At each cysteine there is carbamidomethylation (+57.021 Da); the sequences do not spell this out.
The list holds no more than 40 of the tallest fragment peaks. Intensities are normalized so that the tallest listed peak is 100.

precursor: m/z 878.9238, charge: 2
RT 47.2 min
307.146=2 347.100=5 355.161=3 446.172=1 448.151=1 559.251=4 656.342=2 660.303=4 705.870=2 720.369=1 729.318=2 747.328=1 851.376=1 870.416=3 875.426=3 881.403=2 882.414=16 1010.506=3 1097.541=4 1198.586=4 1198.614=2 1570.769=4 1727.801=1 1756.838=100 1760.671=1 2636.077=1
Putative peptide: GECVLTSKPPFYACK
P(correct): 99%
Mods: only the fixed ones
Molecular formula: C78H121N19O23S2
Explained intensity: 92%
Precursor neutral mass: 1755.833 Da
Matched peaks: 307.146 y2+, 347.100 b3+, 446.172 b4+, 559.251 b5+, 656.342 y11++, 660.303 b6+, 705.870 y12++, 729.318 b7-H2O+, 747.328 b7+, 870.416 precursor-NH3++, 875.426 b8+, 882.414 y7+, 1010.506 y8+, 1097.541 y9+, 1198.586 y10+, 1570.769 y13+, 1756.838 precursor+

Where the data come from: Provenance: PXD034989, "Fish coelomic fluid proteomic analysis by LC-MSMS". The proteins underwent trypsin digestion. The data come from timsTOF Pro.